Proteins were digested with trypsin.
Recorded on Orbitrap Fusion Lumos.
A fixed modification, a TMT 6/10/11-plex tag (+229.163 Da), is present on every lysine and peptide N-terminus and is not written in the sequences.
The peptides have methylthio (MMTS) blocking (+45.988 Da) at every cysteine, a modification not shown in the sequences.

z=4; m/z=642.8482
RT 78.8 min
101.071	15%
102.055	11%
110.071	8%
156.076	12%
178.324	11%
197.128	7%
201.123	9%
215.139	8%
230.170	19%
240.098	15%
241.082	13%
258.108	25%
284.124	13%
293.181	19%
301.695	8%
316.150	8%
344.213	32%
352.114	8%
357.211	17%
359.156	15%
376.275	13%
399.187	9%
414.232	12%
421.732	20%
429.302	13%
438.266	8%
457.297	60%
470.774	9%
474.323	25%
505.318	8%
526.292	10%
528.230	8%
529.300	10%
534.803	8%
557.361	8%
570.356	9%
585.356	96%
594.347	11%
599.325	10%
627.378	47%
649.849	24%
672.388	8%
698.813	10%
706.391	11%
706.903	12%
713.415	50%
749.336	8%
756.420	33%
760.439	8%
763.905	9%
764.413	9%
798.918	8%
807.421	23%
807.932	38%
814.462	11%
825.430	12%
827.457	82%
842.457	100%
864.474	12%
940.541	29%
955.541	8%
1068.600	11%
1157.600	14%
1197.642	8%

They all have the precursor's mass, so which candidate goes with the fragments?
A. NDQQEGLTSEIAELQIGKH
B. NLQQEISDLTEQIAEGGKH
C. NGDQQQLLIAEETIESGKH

B: NLQQEISDLTEQIAEGGKH.

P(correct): 99%
Fragment annotation: {"156.076": "y1", "570.356": "y3", "627.378": "y4", "756.420": "y5", "827.457": "y6", "414.232": "y6^2", "940.541": "y7", "470.774": "y7^2", "1068.600": "y8", "534.803": "y8^2", "1197.642": "y9", "599.325": "y9^2", "649.849": "y10^2", "706.391": "y11^2", "763.905": "y12^2", "807.421": "y13^2", "344.213": "b1", "457.297": "b2", "585.356": "b3", "713.415": "b4", "842.457": "b5", "955.541": "b6", "1157.600": "b8", "526.292": "y8-NH3^2", "825.430": "b5-NH3", "429.302": "a2", "557.361": "a3", "814.462": "a5", "197.128": "LT-H2O internal", "201.123": "IS internal", "215.139": "LT internal", "240.098": "QE-H2O internal", "258.108": "QE internal", "316.150": "ISD internal", "359.156": "TEQ internal", "101.071": "immonium Q", "102.055": "immonium E", "110.071": "immonium H", "230.170": "tag ion", "764.413": "y12^2 13C"}